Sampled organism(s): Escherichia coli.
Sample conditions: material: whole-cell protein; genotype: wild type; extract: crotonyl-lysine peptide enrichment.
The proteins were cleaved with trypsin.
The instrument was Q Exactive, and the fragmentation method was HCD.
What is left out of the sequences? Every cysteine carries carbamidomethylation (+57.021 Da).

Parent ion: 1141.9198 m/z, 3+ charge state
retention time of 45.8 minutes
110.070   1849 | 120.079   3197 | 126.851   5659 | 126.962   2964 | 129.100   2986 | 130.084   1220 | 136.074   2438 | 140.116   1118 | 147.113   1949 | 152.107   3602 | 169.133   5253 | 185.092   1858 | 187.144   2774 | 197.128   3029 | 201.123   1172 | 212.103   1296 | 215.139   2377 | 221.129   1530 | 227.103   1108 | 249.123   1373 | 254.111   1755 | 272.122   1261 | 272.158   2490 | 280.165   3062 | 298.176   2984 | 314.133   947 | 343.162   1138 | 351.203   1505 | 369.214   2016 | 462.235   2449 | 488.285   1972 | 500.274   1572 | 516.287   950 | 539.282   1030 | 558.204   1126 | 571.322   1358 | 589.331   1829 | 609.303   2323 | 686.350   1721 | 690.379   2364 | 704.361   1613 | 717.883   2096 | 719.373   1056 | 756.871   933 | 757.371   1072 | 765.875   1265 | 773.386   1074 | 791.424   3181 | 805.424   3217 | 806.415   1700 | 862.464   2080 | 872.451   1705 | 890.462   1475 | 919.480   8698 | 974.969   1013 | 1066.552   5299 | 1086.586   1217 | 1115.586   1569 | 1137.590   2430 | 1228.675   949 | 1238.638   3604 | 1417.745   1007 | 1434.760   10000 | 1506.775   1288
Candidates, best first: {"TLGLDGFSVK[Crotonyl]NNDTVTTSAPVTAFGATTTNNIK": "99%"}
Elemental formula: C149H239N39O53
Monoisotopic mass: 3422.7205 Da
Precursor error: +5.0 ppm
Backbone bonds with an ion: 18 of 32
Protein match: Flagellin (fliC, P04949)
Location: 167-199
Organism: Escherichia coli
Observed mass: 3422.738 Da
Peak labels: immonium F at 120.079, y(1)-NH3 at 130.084, y(1) at 147.113, a(2) at 187.144, b(2)-H2O at 197.128, internal TV at 201.123, b(2) at 215.139, b(3) at 272.158, internal PVT-H2O at 280.165, internal PVT at 298.176, internal GLDG at 343.162, internal APVT at 369.214, y(4) at 488.285, b(5) at 500.274, b(6)-H2O at 539.282, y(5)-H2O at 571.322, y(5) at 589.331, b(7)-H2O at 686.350, y(6) at 690.379, b(7) at 704.361, y(14)(2+) at 717.883, b(14)-H2O(2+) at 756.871, b(14)-H2O(2+) isotope at 757.371, b(14)(2+) at 765.875, b(8)-H2O at 773.386, y(7) at 791.424, y(8) at 862.464, b(9)-H2O at 872.451, b(9) at 890.462, y(9) at 919.480, y(10) at 1066.552, b(10) at 1086.586, y(11) at 1137.590, y(12) at 1238.638, y(14)-NH3 at 1417.745, y(14) at 1434.760